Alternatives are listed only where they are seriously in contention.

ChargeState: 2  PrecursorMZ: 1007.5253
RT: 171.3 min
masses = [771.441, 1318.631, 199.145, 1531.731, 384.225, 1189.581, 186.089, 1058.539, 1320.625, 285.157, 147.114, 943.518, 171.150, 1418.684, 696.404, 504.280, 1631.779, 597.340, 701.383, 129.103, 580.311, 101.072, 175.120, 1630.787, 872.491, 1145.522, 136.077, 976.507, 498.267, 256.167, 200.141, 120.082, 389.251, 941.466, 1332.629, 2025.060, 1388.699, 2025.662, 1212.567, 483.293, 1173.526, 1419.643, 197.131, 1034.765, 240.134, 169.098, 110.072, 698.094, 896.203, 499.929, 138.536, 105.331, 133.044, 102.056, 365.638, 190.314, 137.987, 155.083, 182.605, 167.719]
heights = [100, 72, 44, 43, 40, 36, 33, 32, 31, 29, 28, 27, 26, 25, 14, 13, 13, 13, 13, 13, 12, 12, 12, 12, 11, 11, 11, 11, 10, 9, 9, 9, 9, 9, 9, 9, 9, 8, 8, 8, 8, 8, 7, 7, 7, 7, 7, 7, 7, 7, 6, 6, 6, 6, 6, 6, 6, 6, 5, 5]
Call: VVGQVNVEMDATPGIDLTR
Est. probability: 99%
Modifications: none; Formula: C85H144N24O30S; Monoisotopic mass: 2013.0201 Da
Marked peaks:
m/z 101.072: Q immonium
m/z 102.056: E immonium
m/z 155.083: int PG
m/z 171.150: a2
m/z 175.120: y1
m/z 186.089: int GQ
m/z 199.145: b2
m/z 256.167: b3
m/z 285.157: int VGQ
m/z 384.225: b4
m/z 389.251: y3
m/z 483.293: b5
m/z 504.280: y4
m/z 580.311: b6-NH3
m/z 597.340: b6
m/z 696.404: b7
m/z 771.441: y7
m/z 872.491: y8
m/z 943.518: y9
m/z 1058.539: y10
m/z 1189.581: y11
m/z 1318.631: y12
m/z 1531.731: y14
m/z 1630.787: y15
m/z 1631.779: y15 iso1

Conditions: The sample is from Homo sapiens. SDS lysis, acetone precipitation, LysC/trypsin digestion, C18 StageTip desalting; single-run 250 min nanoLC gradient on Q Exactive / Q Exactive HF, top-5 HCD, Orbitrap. Recorded for this sample: material: cell line; clinical group: cervical cancer; strain: ME180. The technique used to fragment the peptides was HCD.